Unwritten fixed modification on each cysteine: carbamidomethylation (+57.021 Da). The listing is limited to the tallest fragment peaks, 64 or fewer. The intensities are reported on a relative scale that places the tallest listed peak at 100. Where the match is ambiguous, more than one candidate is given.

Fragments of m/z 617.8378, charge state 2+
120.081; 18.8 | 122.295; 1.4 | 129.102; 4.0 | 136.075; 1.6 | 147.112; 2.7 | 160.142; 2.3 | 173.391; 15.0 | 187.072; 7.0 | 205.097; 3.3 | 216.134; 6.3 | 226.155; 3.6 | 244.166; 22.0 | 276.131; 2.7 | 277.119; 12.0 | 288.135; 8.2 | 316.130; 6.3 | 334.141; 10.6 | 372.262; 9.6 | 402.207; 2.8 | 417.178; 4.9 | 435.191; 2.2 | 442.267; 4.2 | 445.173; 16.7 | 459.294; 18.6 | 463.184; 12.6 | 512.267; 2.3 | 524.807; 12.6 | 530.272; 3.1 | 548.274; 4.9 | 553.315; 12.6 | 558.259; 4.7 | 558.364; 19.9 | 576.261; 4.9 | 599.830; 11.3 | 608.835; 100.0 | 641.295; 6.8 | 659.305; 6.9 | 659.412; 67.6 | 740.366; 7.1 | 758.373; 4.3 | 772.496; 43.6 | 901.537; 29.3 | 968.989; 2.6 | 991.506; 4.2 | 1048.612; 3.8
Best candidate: EGFELTVSKPK (confidence 0.99)
Mods: none | Theoretical neutral mass: 1233.6605 Da | Matched intensity: 87% | From protein: Large ribosomal subunit assembly factor BipA (typA, A0A0D8FY38) | Protein positions: 376-386 | Neutral mass: 1233.661 Da | Order taken from the database: none
Assigned peaks:
120.081; 18.8 (imm. F) | 122.295; 1.4 (?) | 129.102; 4.0 (y1-H2O) | 136.075; 1.6 (?) | 147.112; 2.7 (y1) | 160.142; 2.3 (?) | 173.391; 15.0 (?) | 187.072; 7.0 (b2) | 205.097; 3.3 (int. GF) | 216.134; 6.3 (int. SK) | 226.155; 3.6 (y2-H2O) | 244.166; 22.0 (y2) | 276.131; 2.7 (?) | 277.119; 12.0 (int. FE) | 288.135; 8.2 (?) | 316.130; 6.3 (b3-H2O) | 334.141; 10.6 (b3) | 372.262; 9.6 (y3) | 402.207; 2.8 (?) | 417.178; 4.9 (?) | 435.191; 2.2 (a4) | 442.267; 4.2 (y4-NH3) | 445.173; 16.7 (b4-H2O) | 459.294; 18.6 (y4) | 463.184; 12.6 (b4) | 512.267; 2.3 (?) | 524.807; 12.6 (y9 2+) | 530.272; 3.1 (?) | 548.274; 4.9 (a5) | 553.315; 12.6 (y10 2+) | 558.259; 4.7 (b5-H2O) | 558.364; 19.9 (y5) | 576.261; 4.9 (b5) | 599.830; 11.3 (?) | 608.835; 100.0 (parent-H2O 2+) | 641.295; 6.8 (?) | 659.305; 6.9 (b6-H2O) | 659.412; 67.6 (y6) | 740.366; 7.1 (?) | 758.373; 4.3 (b7-H2O) | 772.496; 43.6 (y7) | 901.537; 29.3 (y8) | 968.989; 2.6 (?) | 991.506; 4.2 (b9) | 1048.612; 3.8 (y9)

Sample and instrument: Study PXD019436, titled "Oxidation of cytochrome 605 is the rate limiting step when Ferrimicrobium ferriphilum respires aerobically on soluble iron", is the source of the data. organism=Ferrimicrobium acidiphilum DSM 19497. The sample: run type: fraction series; strain: DSM 19497; material: cells; fraction: basic reverse phase fraction 07. Proteolysis: trypsin. Instrument: Orbitrap Fusion, HCD.